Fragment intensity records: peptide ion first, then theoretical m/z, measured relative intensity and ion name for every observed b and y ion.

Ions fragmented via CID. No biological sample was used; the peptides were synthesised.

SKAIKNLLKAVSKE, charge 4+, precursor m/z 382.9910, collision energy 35
868.561 (50) <b8+>
774.472 (30) <y7+>
755.477 (20) <b7+>
661.388 (50) <y6+>
657.411 (10) <y12++>
642.393 (10) <b6+>
627.401 (50) <b12++>
621.893 (10) <y11++>
583.885 (60) <b11++>
565.351 (130) <y10++>
534.350 (70) <b10++>
533.293 (190) <y5+>
528.350 (90) <b5+>
501.303 (440) <y9++>
498.832 (180) <b9++>
481.308 (90) <y13+++>
462.256 (200) <y4+>
461.301 (120) <b13+++>
444.282 (190) <y8++>
438.610 (1000) <y12+++>
434.784 (40) <b8++>
418.603 (20) <b12+++>
414.931 (80) <y11+++>
400.255 (140) <b4+>
387.740 (30) <y7++>
377.236 (20) <y10+++>
363.187 (290) <y3+>
356.569 (130) <b10+++>
334.538 (40) <y9+++>
332.890 (10) <b9+++>
331.198 (50) <y6++>
321.700 (40) <b6++>
296.524 (10) <y8+++>
287.171 (30) <b3+>
276.155 (20) <y2+>
267.150 (80) <y5++>
264.679 (50) <b5++>
231.632 (20) <y4++>
216.134 (150) <b2+>
200.631 (50) <b4++>
148.060 (60) <y1+>

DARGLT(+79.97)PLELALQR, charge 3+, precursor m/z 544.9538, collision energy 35
1033.471 (100) <b9+>
904.429 (110) <b8+>
842.509 (10) <y7+>
791.345 (20) <b7+>
759.414 (40) <y13++>
729.425 (460) <y6+>
723.895 (30) <y12++>
694.292 (60) <b6+>
665.842 (210) <b12++>
645.844 (40) <y11++>
617.334 (110) <y10++>
609.300 (480) <b11++>
600.383 (750) <y5+>
573.781 (620) <b10++>
560.792 (350) <y9++>
517.239 (1000) <b9++>
513.278 (390) <b5+>
487.299 (760) <y4+>
470.285 (350) <y8++>
452.718 (210) <b8++>
421.758 (20) <y7++>
416.262 (640) <y3+>
400.194 (10) <b4+>
396.176 (20) <b7++>
365.216 (90) <y6++>
347.650 (50) <b6++>
343.172 (30) <b3+>
303.178 (210) <y2+>
300.695 (150) <y5++>
244.153 (20) <y4++>
200.601 (20) <b4++>
187.071 (10) <b2+>
175.119 (50) <y1+>

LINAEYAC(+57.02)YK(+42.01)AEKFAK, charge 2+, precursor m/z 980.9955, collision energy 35
1814.878 (90) <b15+>
1743.841 (90) <b14+>
1734.816 (110) <y14+>
1620.773 (120) <y13+>
1596.773 (40) <b13+>
1549.736 (320) <y12+>
1468.678 (130) <b12+>
1420.693 (830) <y11+>
1339.635 (90) <b11+>
1268.598 (100) <b10+>
1257.630 (1000) <y10+>
1186.593 (780) <y9+>
1098.492 (50) <b9+>
1026.562 (310) <y8+>
935.429 (130) <b8+>
924.453 (160) <y15++>
907.943 (60) <b15++>
872.424 (40) <b14++>
867.911 (980) <y14++>
863.499 (290) <y7+>
810.890 (290) <y13++>
798.890 (20) <b13++>
775.398 (170) <b7+>
710.850 (110) <y11++>
704.361 (80) <b6+>
693.393 (290) <y6+>
634.803 (20) <b10++>
629.318 (30) <y10++>
622.356 (160) <y5+>
541.298 (50) <b5+>
513.785 (10) <y8++>
493.313 (180) <y4+>
412.255 (60) <b4+>
365.218 (150) <y3+>
341.218 (60) <b3+>

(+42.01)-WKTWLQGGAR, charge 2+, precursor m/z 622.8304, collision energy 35
1016.564 (60) <y9+>
999.505 (10) <b8+>
888.469 (1000) <y8+>
885.462 (20) <b6+>
787.421 (720) <y7+>
757.403 (40) <b5+>
644.319 (50) <b4+>
601.342 (410) <y6+>
508.785 (630) <y9++>
500.256 (80) <b8++>
488.258 (250) <y5+>
471.745 (40) <b7++>
458.240 (140) <b3+>
360.199 (150) <y4+>
357.192 (50) <b2+>
303.178 (20) <y3+>

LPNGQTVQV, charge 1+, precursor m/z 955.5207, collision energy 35
842.437 (290) <y8+>
838.442 (980) <b8+>
745.384 (100) <y7+>
710.383 (1000) <b7+>
631.341 (80) <y6+>
611.315 (340) <b6+>
574.320 (40) <y5+>
510.267 (310) <b5+>
446.261 (40) <y4+>
382.208 (20) <b4+>
325.187 (20) <b3+>

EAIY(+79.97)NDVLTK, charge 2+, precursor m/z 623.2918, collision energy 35
1099.471 (10) <b9+>
1045.497 (30) <y8+>
998.423 (10) <b8+>
932.412 (340) <y7+>
885.339 (10) <b7+>
689.383 (110) <y6+>
575.340 (120) <y5+>
558.770 (20) <y9++>
557.201 (10) <b4+>
523.252 (1000) <y8++>
466.710 (10) <y7++>
460.313 (40) <y4+>
361.245 (130) <y3+>
248.160 (80) <y2+>
201.087 (10) <b2+>